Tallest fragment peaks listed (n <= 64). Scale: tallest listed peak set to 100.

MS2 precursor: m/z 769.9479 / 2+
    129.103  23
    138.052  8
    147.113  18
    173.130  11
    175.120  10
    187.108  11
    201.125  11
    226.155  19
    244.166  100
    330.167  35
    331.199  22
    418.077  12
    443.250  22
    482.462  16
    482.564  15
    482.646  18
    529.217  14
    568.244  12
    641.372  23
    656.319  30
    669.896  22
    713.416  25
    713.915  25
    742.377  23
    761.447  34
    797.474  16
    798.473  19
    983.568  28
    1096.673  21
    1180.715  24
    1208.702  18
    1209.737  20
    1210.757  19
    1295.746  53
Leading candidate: ISELIK[Carboxymethyl]RPNVSPK
Reliability: likely, 75%
Alternatives: other (long shot, 25%)
Neutral mass: 1537.881 Da
Fragment matches:
129.103  y1-18
147.113  y1
173.130  a2
187.108  int VS
201.125  b2
226.155  y2-18
244.166  y2
330.167  b3
331.199  y3
443.250  b4
641.372  y6
669.896  y11^2+
713.416  y12^2+
713.915  y12^2+ iso1
761.447  p-17^2+
797.474  y7
983.568  y8
1180.715  a10
1208.702  b10
1209.737  y10
1295.746  b11

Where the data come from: Sample from Homo sapiens. Sample details: material: immortalized podocytes, streptavidin pulldown; treatment: BioID bait Rac1; genotype: wild type. Cleavage enzyme: trypsin. Instrument: Orbitrap Fusion.